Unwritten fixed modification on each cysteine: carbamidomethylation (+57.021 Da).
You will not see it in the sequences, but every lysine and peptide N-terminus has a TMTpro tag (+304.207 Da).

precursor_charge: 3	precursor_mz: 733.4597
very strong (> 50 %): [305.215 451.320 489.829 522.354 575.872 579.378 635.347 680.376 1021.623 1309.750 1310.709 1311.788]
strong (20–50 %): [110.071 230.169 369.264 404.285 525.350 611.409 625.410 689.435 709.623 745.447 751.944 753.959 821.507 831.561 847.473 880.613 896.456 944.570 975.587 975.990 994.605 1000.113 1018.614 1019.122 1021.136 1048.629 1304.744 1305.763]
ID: KLQATVQELQK
Match confidence: 0.99
PTMs: only the fixed ones
Elemental formula: C80[13C]21H175N19[15N]6O27
Calculated mass: 2197.3616 Da
Precursor error: -2.0 ppm
Bond coverage: 9 of 10
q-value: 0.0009
Protein: Coronin-1A (CORO1A, P31146)
Measured neutral mass: 2197.357 Da
Order not fixed by the main ion series: L2-Q3
Assignments: 451.320 y1, 579.378 y2, 821.507 y4, 1048.629 y6, 369.264 b1^2+, 489.829 b3^2+, 525.350 b4^2+, 575.872 b5^2+, 625.410 b6^2+, 689.435 b7^2+, 753.959 b8^2+, 745.447 b8-NH3^2+, 305.215 whole tag

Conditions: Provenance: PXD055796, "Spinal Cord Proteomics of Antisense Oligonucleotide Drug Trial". Sample organism: Homo sapiens. The enzyme used for digestion was trypsin. MS2 spectra: HCD, acquired on Orbitrap Astral.